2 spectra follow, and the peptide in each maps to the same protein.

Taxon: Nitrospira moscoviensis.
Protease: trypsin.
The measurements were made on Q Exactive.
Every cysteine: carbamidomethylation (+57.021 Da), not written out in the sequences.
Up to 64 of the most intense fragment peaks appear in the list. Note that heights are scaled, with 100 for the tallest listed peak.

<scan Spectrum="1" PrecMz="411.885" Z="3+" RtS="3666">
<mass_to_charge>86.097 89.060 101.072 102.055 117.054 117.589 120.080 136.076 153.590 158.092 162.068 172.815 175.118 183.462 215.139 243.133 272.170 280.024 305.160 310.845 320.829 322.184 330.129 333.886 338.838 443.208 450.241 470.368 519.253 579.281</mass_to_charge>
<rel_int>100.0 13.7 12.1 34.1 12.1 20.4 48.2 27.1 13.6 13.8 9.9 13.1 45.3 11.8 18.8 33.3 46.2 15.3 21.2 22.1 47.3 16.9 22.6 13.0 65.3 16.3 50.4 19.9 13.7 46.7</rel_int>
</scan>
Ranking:
- LEEALVEGAFR [confident]
What each peak is: 86.10 -> imm(L/I) | 450.24 -> y4 | 120.08 -> imm(F) | 579.28 -> y5 | 175.12 -> y1 | 102.06 -> imm(E) | 243.13 -> b2 | 330.13 -> int. EEA | 305.16 -> y2-NH3 | 215.14 -> a2 | 322.18 -> y2 | 443.21 -> b4 | 158.09 -> y1-NH3

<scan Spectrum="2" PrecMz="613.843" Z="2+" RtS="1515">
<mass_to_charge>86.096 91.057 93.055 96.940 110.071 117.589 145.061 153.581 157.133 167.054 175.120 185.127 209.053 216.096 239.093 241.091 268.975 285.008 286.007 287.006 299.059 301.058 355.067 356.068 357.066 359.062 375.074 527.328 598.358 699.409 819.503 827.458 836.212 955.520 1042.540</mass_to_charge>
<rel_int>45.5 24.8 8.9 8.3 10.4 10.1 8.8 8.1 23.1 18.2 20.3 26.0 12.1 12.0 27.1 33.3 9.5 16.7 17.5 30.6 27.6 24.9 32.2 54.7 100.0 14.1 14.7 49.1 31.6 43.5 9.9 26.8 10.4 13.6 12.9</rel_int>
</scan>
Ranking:
- LASGAQTAPIAAR [confident]
What each peak is: 527.33 -> y5 | 86.10 -> imm(L/I) | 699.41 -> y7 | 598.36 -> y6 | 827.46 -> y8 | 185.13 -> b2 | 157.13 -> a2 | 175.12 -> y1 | 955.52 -> y10 | 1042.54 -> y11 | 216.10 -> int. ASG

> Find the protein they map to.
Peptidase C14 caspase domain-containing protein (NITMOv2_3684, A0A0K2GGK9).

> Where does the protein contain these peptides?
LEEALVEGAFR (81-91), LASGAQTAPIAAR (199-211).

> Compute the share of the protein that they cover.
Coverage = 24/630 residues = 4%.